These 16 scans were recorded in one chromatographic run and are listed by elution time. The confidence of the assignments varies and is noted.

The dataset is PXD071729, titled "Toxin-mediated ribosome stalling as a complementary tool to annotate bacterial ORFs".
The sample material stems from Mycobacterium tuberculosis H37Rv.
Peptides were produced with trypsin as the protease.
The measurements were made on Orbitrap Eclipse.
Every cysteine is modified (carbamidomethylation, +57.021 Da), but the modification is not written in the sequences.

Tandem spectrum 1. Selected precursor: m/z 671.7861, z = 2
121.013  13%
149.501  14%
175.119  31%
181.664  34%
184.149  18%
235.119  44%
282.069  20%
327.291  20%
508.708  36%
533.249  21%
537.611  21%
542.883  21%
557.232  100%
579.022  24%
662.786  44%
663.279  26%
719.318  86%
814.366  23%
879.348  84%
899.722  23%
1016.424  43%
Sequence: AGTPHCPTCGER
Confidence in the match: 90%
Modified residues: only the fixed ones
Theoretical neutral mass: 1341.5554 Da
Cleavages seen: 5 of 11
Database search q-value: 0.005
Order taken from the database: A1-T3, P7-E11
What each peak is: 175.119 y1, 235.119 int. PH, 508.708 y8(2+), 557.232 y9(2+), 662.786 precursor-H2O(2+), 663.279 precursor-NH3(2+), 719.318 y6, 879.348 y7

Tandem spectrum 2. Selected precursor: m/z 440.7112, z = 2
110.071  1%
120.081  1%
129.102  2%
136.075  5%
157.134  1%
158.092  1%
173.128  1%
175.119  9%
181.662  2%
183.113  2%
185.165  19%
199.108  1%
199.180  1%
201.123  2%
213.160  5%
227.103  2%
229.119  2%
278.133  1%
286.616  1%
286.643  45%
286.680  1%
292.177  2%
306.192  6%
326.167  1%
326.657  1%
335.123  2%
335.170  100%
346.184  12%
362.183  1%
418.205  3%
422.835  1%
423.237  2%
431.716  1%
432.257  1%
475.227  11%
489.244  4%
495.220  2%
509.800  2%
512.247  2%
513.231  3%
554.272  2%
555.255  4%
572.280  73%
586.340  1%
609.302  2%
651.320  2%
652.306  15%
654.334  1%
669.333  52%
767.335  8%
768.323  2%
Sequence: LDYAQDR
Confidence in the match: 90%
Modified residues: none
Theoretical neutral mass: 879.4086 Da
Cleavages seen: 5 of 6
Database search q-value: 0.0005
Order taken from the database: Q5-D6
What each peak is: 136.075 imm. Y, 158.092 y1-NH3, 175.119 y1, 201.123 a2, 229.119 b2, 326.657 y5(2+), 418.205 y3, 489.244 y4, 652.306 y5, 767.335 y6
Probable second peptide in the scan: IVPPEGNR/2 at m/z 441.25, with 213.160 b2, 346.184 y3, 475.227 y4, 572.280 y5, 669.333 y6

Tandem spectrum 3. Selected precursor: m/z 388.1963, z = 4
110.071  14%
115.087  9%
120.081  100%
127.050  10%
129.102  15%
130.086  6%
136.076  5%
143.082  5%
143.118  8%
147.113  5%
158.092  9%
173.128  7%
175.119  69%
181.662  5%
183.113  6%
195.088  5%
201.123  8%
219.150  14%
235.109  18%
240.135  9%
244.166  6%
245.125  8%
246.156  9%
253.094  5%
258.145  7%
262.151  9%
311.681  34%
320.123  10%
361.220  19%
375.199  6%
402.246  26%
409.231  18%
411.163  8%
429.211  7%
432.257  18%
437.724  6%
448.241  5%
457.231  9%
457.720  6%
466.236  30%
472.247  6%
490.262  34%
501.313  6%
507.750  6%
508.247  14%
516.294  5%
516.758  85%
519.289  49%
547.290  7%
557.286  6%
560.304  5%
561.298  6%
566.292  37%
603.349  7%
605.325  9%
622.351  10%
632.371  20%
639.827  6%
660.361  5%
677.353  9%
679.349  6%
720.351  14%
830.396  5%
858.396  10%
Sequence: VGDFVTGHDGRPHR
Confidence in the match: 99%
Modified residues: none
Theoretical neutral mass: 1548.7546 Da
Cleavages seen: 8 of 13
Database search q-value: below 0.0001
Order taken from the database: V1-D3, H8-D9, G10-R11, P12-H13
What each peak is: 110.071 imm. H, 120.081 imm. F, 129.102 a2, 158.092 y1-NH3, 173.128 int. VT-CO, 175.119 y1, 183.113 int. VT-H2O, 195.088 int. GH, 201.123 int. VT, 240.135 int. VTG-H2O, 253.094 int. HD, 258.145 int. VTG, 311.681 y5(2+), 320.123 int. GDF, 409.231 y3, 411.163 int. TGHD, 429.211 y7-NH3(2+), 437.724 y7(2+), 448.241 int. GRPH, 457.231 y8-H2O(2+), 457.720 y8-NH3(2+), 466.236 y8(2+), 507.750 y9-H2O(2+), 508.247 y9-NH3(2+), 516.758 y9(2+), 557.286 y10-H2O(2+), 566.292 y10(2+), 605.325 y5-NH3, 622.351 y5, 639.827 y11(2+), 720.351 y6-NH3
Probable second peptide in the scan: AALSAVSR/2 at m/z 387.73, with 143.082 b2, 262.151 y2, 361.220 y3, 432.257 y4, 519.289 y5, 632.371 y6

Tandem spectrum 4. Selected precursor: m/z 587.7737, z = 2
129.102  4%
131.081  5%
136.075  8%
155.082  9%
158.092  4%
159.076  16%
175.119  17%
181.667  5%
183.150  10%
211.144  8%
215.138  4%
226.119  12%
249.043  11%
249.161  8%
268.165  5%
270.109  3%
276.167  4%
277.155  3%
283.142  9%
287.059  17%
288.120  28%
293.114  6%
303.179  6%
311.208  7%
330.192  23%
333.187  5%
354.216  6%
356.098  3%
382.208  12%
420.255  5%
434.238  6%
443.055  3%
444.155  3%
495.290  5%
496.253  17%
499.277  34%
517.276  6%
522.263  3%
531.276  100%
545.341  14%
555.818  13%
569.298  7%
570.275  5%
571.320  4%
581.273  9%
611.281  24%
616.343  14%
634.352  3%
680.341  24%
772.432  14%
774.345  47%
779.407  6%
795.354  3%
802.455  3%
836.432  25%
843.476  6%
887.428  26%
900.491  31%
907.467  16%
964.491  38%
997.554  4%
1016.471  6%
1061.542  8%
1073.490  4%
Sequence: TGELYDYSAR
Confidence in the match: 99%
Modified residues: none
Theoretical neutral mass: 1173.5302 Da
Cleavages seen: 8 of 9
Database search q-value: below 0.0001
Order taken from the database: S8-A9
What each peak is: 131.081 a2, 136.075 imm. Y, 158.092 y1-NH3, 159.076 b2, 175.119 y1, 270.109 b3-H2O, 288.120 b3, 333.187 y3, 496.253 y4, 611.281 y5, 774.345 y6, 887.428 y7, 1016.471 y8, 1073.490 y9
Probable second peptide in the scan: LPGAGVVM[Oxidation]GTTR/2 at m/z 587.82, with 211.144 b2, 268.165 b3, 276.167 y2, 434.238 y4, 495.290 b6, 581.273 y5, 680.341 y6, 779.407 y7, 836.432 y8, 907.467 y9, 964.491 y10, 1061.542 y11

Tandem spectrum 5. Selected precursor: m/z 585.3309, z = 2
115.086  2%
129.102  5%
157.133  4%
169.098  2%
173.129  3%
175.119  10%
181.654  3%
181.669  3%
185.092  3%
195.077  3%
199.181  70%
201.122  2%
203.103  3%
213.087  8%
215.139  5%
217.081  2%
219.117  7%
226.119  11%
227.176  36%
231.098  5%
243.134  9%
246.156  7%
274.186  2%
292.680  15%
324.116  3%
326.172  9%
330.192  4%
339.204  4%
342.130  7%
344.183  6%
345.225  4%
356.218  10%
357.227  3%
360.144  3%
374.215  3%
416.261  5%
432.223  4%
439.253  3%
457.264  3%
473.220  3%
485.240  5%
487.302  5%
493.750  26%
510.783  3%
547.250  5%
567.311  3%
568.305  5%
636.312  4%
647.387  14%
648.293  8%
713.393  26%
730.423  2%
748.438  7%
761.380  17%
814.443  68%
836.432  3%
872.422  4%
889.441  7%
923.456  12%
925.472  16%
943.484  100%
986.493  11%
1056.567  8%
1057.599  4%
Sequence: LLETEPAAVAR
Confidence in the match: 99%
Modified residues: none
Theoretical neutral mass: 1168.6452 Da
Cleavages seen: 10 of 10
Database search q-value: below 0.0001
Order taken from the database: none
What each peak is: 169.098 int. PA, 175.119 y1, 199.181 a2, 203.103 int. ET-CO, 213.087 int. ET-H2O, 215.139 int. LE-CO, 227.176 b2, 231.098 int. ET, 243.134 int. LE, 246.156 y2, 292.680 y6(2+), 326.172 int. LET-H2O, 339.204 int. PAAV, 344.183 int. LET, 345.225 y3, 356.218 b3, 416.261 y4, 439.253 b4-H2O, 457.264 b4, 487.302 y5, 568.305 b5-H2O, 713.393 y7, 814.443 y8, 925.472 y9-H2O, 943.484 y9, 1056.567 y10

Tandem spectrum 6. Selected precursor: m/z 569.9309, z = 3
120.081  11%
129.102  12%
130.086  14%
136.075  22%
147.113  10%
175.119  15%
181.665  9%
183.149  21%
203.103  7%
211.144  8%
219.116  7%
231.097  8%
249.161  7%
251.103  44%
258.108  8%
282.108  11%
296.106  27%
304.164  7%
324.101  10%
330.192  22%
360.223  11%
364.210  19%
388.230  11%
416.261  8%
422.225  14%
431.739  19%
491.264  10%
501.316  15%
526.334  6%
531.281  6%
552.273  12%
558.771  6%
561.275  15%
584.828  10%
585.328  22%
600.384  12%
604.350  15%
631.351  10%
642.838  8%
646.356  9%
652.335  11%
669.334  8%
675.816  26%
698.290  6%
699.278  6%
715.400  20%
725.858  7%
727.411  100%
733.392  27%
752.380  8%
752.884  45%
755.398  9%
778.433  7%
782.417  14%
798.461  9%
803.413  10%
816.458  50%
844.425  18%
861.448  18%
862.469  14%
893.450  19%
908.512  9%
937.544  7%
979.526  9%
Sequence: EEVSEQEYKEFYK
Confidence in the match: 60%
What each peak is: 120.081 imm. F, 129.102 y1-H2O, 130.086 y1-NH3, 136.075 imm. Y, 147.113 y1, 231.097 a2, 558.771 y8-H2O(2+), 675.816 y10(2+)
Probable second peptide in the scan: DYQELMNVK/2 at m/z 570.27, with 360.223 y3, 491.264 y4, 604.350 y5, 733.392 y6, 861.448 y7

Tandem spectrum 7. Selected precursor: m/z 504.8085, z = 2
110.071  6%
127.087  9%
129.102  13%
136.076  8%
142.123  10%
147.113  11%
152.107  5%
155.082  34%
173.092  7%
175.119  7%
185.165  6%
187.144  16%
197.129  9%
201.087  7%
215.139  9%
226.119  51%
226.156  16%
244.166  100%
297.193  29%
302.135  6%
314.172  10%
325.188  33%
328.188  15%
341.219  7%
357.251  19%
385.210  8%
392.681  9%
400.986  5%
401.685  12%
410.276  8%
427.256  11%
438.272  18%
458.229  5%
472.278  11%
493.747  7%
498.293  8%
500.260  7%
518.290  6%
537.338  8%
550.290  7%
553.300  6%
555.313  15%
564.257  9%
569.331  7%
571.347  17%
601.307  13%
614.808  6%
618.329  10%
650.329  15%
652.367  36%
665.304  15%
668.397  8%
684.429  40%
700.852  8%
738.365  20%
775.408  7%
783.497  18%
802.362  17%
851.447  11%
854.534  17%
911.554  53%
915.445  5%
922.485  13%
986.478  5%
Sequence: PGAVLVDIPK
Confidence in the match: 90%
Next best: GRARNPIPK (prob. 5%)
The evidence is split between these peptides.
Modified residues: none
Theoretical neutral mass: 1007.6015 Da
Cleavages seen: 9 of 9
Order taken from the database: none
What each peak is for the leading candidate: 127.087 a2, 129.102 y1-H2O, 147.113 y1, 155.082 b2, 226.119 b3, 226.156 y2-H2O, 244.166 y2, 297.193 a4, 325.188 b4, 328.188 int. LVD, 341.219 int. GAVL, 357.251 y3, 410.276 a5, 427.256 int. VLVD, 438.272 b5, 472.278 y4, 537.338 b6, 571.347 y5, 652.367 b7, 684.429 y6, 783.497 y7, 854.534 y8, 911.554 y9
Probable second peptide in the scan: LTAEIALHTGM[Oxidation]ANR/3 at m/z 505.26, with 175.119 y1, 215.139 b2, 564.257 y5, 665.304 y6, 802.362 y7, 915.445 y8

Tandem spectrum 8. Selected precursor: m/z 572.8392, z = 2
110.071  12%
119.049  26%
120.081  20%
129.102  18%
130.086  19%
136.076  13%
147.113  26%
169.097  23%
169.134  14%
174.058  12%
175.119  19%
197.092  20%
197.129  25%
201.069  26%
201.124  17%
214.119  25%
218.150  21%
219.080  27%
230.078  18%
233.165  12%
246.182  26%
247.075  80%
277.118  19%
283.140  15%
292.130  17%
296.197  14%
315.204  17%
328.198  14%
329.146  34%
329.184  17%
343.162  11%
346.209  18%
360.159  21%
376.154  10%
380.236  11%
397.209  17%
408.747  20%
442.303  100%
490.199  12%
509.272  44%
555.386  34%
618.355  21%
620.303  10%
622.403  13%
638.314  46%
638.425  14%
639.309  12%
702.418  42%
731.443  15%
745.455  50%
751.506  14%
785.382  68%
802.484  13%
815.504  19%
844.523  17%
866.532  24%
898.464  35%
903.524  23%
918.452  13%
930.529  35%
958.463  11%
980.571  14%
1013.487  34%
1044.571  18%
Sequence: AASAVGLLSVTR
Confidence in the match: 80%
Next best: AGITALTLSAAR (prob. 15%)
The evidence is split between these peptides.
What each peak is for the leading candidate: 175.119 y1, 283.140 b4-H2O, 745.455 y7, 844.523 y8
Probable second peptide in the scan: VNDLM[Oxidation]LPVVK/2 at m/z 572.33, with 147.113 y1, 214.119 b2, 246.182 y2, 329.146 b3, 442.303 y4, 555.386 y5, 702.418 y6, 815.504 y7, 898.464 b8, 930.529 y8, 1044.571 y9

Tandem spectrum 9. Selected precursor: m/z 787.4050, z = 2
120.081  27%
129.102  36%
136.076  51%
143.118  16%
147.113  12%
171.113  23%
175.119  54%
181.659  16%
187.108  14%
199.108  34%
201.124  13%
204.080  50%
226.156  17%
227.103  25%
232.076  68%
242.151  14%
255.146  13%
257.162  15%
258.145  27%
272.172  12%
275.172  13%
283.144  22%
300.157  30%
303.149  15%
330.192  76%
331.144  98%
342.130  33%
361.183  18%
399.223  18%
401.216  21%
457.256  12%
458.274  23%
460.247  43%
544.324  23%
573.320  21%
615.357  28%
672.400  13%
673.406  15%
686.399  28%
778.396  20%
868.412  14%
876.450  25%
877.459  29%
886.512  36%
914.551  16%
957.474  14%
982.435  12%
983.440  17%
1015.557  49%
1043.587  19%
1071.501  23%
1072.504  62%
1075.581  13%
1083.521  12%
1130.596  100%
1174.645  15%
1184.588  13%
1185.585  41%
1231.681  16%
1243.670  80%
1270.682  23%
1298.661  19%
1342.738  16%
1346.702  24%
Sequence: CAVLDEVTAAGLQAR
Confidence in the match: 99%
Modified residues: only the fixed ones
Theoretical neutral mass: 1572.7930 Da
Cleavages seen: 9 of 14
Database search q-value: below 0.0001
Order taken from the database: C1-A2, V7-T8, G11-A14
What each peak is: 175.119 y1, 204.080 a2, 232.076 b2, 242.151 int. AGL, 303.149 a3, 331.144 b3, 399.223 int. AVLD, 544.324 y5, 615.357 y6, 686.399 y7, 778.396 precursor-H2O(2+), 886.512 y9, 1015.557 y10, 1130.596 y11, 1243.670 y12, 1342.738 y13
Probable second peptide in the scan: KAGEVEYVPSSEVDYMDVSPR/3 at m/z 786.37, with 257.162 b3, 272.172 y2, 458.274 y4, 876.450 b8, 982.435 y8

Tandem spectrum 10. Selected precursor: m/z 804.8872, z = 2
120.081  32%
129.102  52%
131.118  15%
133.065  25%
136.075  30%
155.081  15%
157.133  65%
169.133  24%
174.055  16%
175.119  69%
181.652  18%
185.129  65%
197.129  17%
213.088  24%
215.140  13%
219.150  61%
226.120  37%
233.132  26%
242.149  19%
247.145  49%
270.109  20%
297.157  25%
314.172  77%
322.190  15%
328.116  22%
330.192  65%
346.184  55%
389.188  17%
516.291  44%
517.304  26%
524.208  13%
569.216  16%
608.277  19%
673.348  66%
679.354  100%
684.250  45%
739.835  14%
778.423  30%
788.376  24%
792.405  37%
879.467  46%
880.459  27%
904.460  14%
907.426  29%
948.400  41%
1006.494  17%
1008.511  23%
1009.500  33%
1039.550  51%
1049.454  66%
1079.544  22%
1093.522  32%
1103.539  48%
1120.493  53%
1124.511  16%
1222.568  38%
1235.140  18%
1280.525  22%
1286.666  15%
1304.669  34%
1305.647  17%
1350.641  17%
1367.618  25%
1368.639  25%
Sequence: LQGWDEFTDKVDR
Confidence in the match: 90%
Modified residues: none
Theoretical neutral mass: 1607.7580 Da
Cleavages seen: 6 of 12
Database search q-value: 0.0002
Order taken from the database: L1-Q2, G3-W4, F7-D9, K10-D12
What each peak is: 120.081 imm. F, 175.119 y1, 242.149 b2, 517.304 y4, 739.835 y12-NH3(2+), 880.459 y7, 1009.500 y8, 1124.511 y9, 1367.618 y11
Probable second peptide in the scan: GVSSCATCDGFFFR/2 at m/z 805.84, with 673.348 y5, 788.376 y6, 948.400 y7, 1049.454 y8, 1120.493 y9

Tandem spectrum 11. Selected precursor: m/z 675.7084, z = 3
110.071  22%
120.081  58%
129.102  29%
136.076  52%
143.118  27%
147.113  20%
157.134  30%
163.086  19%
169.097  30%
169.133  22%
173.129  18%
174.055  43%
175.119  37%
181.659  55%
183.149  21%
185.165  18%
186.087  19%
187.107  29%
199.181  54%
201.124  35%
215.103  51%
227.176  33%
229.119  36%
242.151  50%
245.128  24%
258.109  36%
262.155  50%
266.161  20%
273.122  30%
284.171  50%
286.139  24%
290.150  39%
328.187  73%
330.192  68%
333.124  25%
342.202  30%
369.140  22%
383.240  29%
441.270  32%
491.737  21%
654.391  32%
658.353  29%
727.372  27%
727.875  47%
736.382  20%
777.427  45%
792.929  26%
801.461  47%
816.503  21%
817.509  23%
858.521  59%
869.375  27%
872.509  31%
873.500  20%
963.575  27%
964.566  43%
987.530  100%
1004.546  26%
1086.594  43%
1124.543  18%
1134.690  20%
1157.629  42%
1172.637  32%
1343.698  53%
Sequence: VDILLQGEAVDAFSAIVHK
Confidence in the match: 99%
Modified residues: none
Theoretical neutral mass: 2024.0942 Da
Cleavages seen: 14 of 18
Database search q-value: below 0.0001
Order taken from the database: V1-D2, G7-E8, S14-I16
What each peak is: 110.071 imm. H, 120.081 imm. F, 129.102 y1-H2O, 147.113 y1, 187.107 a2, 215.103 b2, 258.109 int. GEA, 266.161 y2-H2O, 284.171 y2, 286.139 int. AVD, 328.187 b3, 342.202 int. DIL, 383.240 y3, 441.270 b4, 654.391 y6, 727.372 y14-H2O(2+), 727.875 y14-NH3(2+), 736.382 y14(2+), 792.929 y15(2+), 801.461 y7, 872.509 y8, 987.530 y9, 1086.594 y10, 1157.629 y11, 1343.698 y13

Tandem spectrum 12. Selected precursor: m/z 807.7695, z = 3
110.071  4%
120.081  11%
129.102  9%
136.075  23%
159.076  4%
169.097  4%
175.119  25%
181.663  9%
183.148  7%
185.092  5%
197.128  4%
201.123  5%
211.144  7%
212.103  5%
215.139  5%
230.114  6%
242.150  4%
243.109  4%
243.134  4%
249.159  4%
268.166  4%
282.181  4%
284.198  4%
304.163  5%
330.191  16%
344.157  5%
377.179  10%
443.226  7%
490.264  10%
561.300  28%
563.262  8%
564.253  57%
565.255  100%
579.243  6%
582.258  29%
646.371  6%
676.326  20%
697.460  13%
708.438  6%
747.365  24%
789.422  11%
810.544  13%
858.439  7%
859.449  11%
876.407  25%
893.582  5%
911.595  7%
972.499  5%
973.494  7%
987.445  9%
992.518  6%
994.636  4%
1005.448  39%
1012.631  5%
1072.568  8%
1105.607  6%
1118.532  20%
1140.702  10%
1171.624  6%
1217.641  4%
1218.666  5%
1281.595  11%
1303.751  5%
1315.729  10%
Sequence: KLGIATLLTTQYLEEADALSDR
Confidence in the match: 99%
Modified residues: none
Theoretical neutral mass: 2420.2799 Da
Cleavages seen: 14 of 21
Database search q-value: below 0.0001
Order taken from the database: K1-L7, S20-D21
What each peak is: 136.075 imm. Y, 175.119 y1, 197.128 int. TL-H2O, 201.123 int. LS, 212.103 int. TQ-H2O, 215.139 int. TL, 230.114 int. TQ, 242.150 int. GIA, 243.134 int. LE, 282.181 b3-NH3, 284.198 int. LGI, 377.179 y3, 490.264 y4, 561.300 y5, 676.326 y6, 697.460 b7, 747.365 y7, 810.544 b8, 876.407 y8, 893.582 b9-H2O, 911.595 b9, 987.445 y9-H2O, 994.636 b10-H2O, 1005.448 y9, 1012.631 b10, 1118.532 y10, 1140.702 b11, 1281.595 y11, 1303.751 b12

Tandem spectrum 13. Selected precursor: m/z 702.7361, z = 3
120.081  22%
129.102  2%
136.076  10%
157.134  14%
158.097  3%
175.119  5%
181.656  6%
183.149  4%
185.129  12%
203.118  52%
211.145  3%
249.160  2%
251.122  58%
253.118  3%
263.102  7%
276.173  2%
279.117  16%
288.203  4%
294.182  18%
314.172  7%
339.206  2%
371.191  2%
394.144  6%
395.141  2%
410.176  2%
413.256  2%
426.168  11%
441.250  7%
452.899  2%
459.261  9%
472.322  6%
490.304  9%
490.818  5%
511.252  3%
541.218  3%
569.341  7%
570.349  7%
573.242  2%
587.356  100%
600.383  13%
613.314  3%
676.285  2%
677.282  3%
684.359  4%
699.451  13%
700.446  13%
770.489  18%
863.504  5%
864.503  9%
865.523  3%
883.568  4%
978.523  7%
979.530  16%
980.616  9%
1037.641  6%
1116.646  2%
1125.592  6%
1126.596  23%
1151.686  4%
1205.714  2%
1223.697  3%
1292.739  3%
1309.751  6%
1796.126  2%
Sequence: ALELADAISANGPLAVQAILR
Confidence in the match: 99%
Modified residues: none
Theoretical neutral mass: 2105.1845 Da
Cleavages seen: 15 of 20
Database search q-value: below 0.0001
Order taken from the database: A1-L2, L4-D6, S9-A10, A18-I19
What each peak is: 157.134 a2, 175.119 y1, 185.129 b2, 288.203 y2, 314.172 b3, 339.206 int. GPLA, 371.191 int. LADA, 472.322 y4, 490.818 y9(2+), 600.383 y5, 613.314 b6, 684.359 b7, 699.451 y6, 770.489 y7, 883.568 y8, 980.616 y9, 1037.641 y10, 1126.596 b12, 1151.686 y11, 1205.714 y12-NH3, 1292.739 y13-NH3, 1309.751 y13
Probable second peptide in the scan: FMFDYIPPVFK/2 at m/z 702.36, with 279.117 b2, 294.182 y2, 490.304 y4, 587.356 y5, 863.504 y7, 978.523 y8, 1125.592 y9

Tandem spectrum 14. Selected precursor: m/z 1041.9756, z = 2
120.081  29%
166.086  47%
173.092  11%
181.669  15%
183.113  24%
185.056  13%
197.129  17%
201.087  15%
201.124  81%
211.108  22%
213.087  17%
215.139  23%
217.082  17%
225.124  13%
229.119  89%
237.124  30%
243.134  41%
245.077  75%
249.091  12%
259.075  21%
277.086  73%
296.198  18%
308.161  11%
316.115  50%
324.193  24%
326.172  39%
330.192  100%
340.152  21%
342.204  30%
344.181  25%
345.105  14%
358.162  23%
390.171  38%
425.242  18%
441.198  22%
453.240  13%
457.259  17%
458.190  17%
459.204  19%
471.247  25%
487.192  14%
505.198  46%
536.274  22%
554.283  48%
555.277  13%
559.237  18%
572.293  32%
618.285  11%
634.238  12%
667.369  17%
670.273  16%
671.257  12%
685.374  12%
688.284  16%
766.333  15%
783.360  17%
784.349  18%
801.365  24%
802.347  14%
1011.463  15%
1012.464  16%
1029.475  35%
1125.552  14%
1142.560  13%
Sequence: EVIETLDNDIM[Oxidation]ELDEAAF
Confidence in the match: 99%
Modified residues: oxidation on M11
Theoretical neutral mass: 2081.9351 Da
Cleavages seen: 10 of 17
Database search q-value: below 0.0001
Order taken from the database: E1-V2, D7-D9, M11-E15
What each peak is: 120.081 imm. F, 166.086 y1, 201.124 a2, 211.108 b2-H2O, 229.119 b2, 237.124 y2, 308.161 y3, 316.115 int. DEA, 324.193 b3-H2O, 326.172 int. IET-H2O, 340.152 int. ELD-H2O, 342.204 b3, 344.181 int. IET, 345.105 int. DND, 358.162 int. ELD, 390.171 int. IM[Oxidation]E, 453.240 b4-H2O, 458.190 int. LDND, 471.247 b4, 505.198 int. DIM[Oxidation]E, 554.283 b5-H2O, 572.293 b5, 667.369 b6-H2O, 685.374 b6, 1011.463 b9-H2O, 1012.464 b9-H2O M+1, 1029.475 b9, 1142.560 b10

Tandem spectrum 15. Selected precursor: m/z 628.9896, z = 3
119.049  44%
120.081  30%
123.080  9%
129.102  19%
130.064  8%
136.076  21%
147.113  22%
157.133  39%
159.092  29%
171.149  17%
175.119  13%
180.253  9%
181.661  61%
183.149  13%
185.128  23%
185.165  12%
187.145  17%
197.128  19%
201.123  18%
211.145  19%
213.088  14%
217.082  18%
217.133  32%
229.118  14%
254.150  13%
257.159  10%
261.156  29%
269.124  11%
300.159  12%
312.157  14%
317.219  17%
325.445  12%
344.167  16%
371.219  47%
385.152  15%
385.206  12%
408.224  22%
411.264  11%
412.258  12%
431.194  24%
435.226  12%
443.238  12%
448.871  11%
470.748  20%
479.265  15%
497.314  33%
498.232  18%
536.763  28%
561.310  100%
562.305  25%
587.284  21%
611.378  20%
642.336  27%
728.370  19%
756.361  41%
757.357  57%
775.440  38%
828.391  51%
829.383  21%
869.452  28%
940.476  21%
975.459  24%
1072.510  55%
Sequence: ALWDTILPFADYAFNK
Confidence in the match: 99%
Modified residues: none
Theoretical neutral mass: 1883.9458 Da
Cleavages seen: 11 of 15
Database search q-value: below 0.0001
Order taken from the database: A1-L2, W3-T5
What each peak is: 120.081 imm. F, 129.102 y1-H2O, 136.076 imm. Y, 147.113 y1, 157.133 a2, 159.092 imm. W, 185.128 b2, 261.156 y2, 408.224 y3, 431.194 int. PFAD, 479.265 y4, 536.763 y9(2+), 587.284 b5, 642.336 y5, 757.357 y6, 828.391 y7, 975.459 y8, 1072.510 y9

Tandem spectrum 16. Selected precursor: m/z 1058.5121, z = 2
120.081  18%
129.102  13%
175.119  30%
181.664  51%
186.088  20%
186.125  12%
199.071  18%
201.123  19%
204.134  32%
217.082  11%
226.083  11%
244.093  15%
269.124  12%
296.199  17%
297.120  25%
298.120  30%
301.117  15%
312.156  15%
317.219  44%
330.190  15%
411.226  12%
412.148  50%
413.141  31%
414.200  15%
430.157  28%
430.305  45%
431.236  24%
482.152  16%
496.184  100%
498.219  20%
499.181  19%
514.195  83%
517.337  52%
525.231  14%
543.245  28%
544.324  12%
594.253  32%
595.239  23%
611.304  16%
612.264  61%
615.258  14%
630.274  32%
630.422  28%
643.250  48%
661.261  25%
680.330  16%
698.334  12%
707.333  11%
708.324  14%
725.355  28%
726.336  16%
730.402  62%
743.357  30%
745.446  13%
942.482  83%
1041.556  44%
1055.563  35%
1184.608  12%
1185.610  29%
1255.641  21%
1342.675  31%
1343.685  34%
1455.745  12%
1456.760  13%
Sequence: [Gln->pyro-Glu]-QWDTFLSAELPDWLAANR
Confidence in the match: 99%
Modified residues: cyclisation to pyroglutamate on the N-terminus
Theoretical neutral mass: 2115.0062 Da
Cleavages seen: 13 of 17
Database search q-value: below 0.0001
Order taken from the database: Q1-W2, P11-D12, A15-N17
What each peak is: 120.081 imm. F, 175.119 y1, 298.120 b2, 411.226 int. AELP, 413.141 b3, 431.236 y4, 496.184 b4-H2O, 514.195 b4, 544.324 y5, 643.250 b5-H2O, 661.261 b5, 730.402 y6, 942.482 y8, 1055.563 y9, 1184.608 y10, 1255.641 y11, 1342.675 y12, 1343.685 y12 M+1, 1455.745 y13, 1456.760 y13 M+1